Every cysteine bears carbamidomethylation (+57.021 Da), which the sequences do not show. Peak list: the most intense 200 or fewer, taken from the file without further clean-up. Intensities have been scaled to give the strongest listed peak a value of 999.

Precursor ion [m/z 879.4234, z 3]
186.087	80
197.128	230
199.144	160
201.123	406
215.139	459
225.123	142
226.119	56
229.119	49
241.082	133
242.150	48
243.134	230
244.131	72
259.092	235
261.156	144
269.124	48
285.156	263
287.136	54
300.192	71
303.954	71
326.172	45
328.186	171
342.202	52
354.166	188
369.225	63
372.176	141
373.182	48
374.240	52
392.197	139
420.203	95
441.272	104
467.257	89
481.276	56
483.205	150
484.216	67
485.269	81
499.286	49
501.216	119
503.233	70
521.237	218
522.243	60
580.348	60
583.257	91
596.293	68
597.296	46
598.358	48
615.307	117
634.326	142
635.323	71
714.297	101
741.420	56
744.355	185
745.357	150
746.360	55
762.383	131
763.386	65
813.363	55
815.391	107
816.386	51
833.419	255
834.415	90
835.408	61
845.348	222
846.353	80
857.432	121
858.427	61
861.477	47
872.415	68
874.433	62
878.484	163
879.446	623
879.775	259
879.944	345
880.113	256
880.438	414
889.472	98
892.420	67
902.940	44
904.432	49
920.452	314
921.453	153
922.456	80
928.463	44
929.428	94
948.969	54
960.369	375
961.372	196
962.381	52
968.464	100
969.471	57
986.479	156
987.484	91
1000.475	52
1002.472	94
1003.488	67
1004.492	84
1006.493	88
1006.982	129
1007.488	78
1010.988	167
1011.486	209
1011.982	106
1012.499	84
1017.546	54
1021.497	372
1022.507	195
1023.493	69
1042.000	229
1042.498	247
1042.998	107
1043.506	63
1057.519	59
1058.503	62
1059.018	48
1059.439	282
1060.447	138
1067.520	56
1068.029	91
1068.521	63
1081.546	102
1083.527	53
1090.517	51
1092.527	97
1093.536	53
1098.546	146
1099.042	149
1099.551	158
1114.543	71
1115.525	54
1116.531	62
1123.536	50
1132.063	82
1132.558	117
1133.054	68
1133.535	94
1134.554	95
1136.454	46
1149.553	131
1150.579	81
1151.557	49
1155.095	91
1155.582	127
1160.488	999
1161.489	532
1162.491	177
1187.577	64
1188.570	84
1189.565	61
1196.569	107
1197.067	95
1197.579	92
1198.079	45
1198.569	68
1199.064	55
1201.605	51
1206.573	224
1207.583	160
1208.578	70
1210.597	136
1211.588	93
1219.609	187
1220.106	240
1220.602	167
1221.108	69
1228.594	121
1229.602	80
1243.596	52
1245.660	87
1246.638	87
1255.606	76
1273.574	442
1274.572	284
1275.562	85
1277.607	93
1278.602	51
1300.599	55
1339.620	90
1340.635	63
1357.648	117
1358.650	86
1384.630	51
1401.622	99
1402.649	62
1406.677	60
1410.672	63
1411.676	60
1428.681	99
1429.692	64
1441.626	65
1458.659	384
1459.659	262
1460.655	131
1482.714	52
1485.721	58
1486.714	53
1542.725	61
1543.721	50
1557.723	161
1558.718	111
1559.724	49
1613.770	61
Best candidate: ELEEISERLEEAGGATSAQVEM[+15.9949]NK
ID confidence: probable, 90%
PTMs: oxidation on M22 | Theoretical neutral mass: 2635.2283 Da | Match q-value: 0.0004 | Taxon: Mus musculus | Measured neutral mass: 2635.248 Da
Ions assigned: 261.16: y2, 269.12: y4++, 835.41: y7, 1023.49: y9, 1151.56: y11, 968.46: y18++, 243.13: b2, 372.18: b3, 501.22: b4, 986.48: b8, 1228.59: b10, 1357.65: b11, 1428.68: b12, 1485.72: b13, 1542.73: b14, 1613.77: b15, 1188.57: b22++, 244.13: y2-NH3, 858.43: y8-CH4SO, 904.43: y8-H2O, 503.23: y9-H2O++, 1133.54: y11-H2O, 225.12: b2-H2O, 354.17: b3-H2O, 483.21: b4-H2O, 596.29: b5-H2O, 1081.55: b9-H2O, 1210.60: b10-H2O, 1339.62: b11-H2O, 1410.67: b12-H2O, 892.42: b17-H2O++, 1042.00: b20-NH3++, 215.14: a2, 186.09: AGG internal, 287.14: SAQ internal, 373.18: SER internal, 597.30: b5-H2O isotope, 987.48: b8 isotope, 1042.50: b20-NH3++ isotope, 1043.00: b20-NH3++ 2nd isotope, 1043.51: b20-NH3++ 3rd isotope, 1229.60: b10 isotope, 1358.65: b11 isotope, 1411.68: b12-H2O isotope, 1429.69: b12 isotope, 1486.71: b13 isotope, 1543.72: b14 isotope
Probably mixed in: TVVGQITVDMMYGGMR (2+, m/z 879.42): 201.12: b2, 300.19: b3, 420.20: y4, 485.27: b5, 598.36: b6, 845.35: y7, 960.37: y8, 1059.44: y9, 1160.49: y10, 1273.57: y11, 1458.66: y13, 1557.72: y14

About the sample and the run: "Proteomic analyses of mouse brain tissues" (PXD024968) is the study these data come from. The sample analysed here came from Mus musculus. Digestion protease: trypsin. Which instrument and fragmentation? Q Exactive HF and HCD.